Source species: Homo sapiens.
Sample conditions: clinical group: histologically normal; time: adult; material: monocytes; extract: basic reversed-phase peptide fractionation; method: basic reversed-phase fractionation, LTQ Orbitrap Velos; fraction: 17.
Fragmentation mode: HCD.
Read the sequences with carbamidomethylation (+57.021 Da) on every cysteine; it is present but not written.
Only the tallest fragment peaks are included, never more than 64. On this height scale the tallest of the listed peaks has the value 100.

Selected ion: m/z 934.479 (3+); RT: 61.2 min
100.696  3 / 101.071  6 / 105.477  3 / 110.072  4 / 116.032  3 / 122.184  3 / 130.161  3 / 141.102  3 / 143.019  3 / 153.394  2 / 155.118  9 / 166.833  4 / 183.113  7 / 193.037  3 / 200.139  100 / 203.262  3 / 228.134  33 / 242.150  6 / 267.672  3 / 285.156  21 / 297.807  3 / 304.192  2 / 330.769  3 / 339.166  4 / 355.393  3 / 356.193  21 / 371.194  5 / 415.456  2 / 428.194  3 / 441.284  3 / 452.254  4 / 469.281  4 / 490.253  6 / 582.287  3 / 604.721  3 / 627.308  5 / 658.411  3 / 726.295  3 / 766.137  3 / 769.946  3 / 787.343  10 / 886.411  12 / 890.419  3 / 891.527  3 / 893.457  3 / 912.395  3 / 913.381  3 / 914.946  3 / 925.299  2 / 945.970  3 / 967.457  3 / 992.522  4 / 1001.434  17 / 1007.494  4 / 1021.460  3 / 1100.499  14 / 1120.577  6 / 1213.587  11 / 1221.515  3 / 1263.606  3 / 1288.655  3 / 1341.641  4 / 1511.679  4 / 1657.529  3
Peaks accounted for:
490.253: y4
627.308: y5 +H
787.343: y6 +C
886.411: y7 +V
1001.434: y8 +D
1100.499: y9 +V
1213.587: y10 +I
1341.641: y11 +Q
228.134: b2 +NI
285.156: b3 +G
356.193: b4 +A
469.281: b5 +L
1120.577: b11
339.166: b4-NH3
452.254: b5-NH3
200.139: a2
441.284: a5
242.150: int LQ
371.194: int GALE
101.071: Q immonium
110.072: H immonium
Candidates, best first:
1. NIGALELSANHNILQIVDVCHDVEK, confident, 99%
Mods: only the fixed ones
Calculated monoisotopic mass: 2800.4178 Da
Intensity explained: 69%
Measured neutral mass: 2800.415 Da
Residues the ladder does not order: N1-I2, E6-H11, N12-L14, D22-K25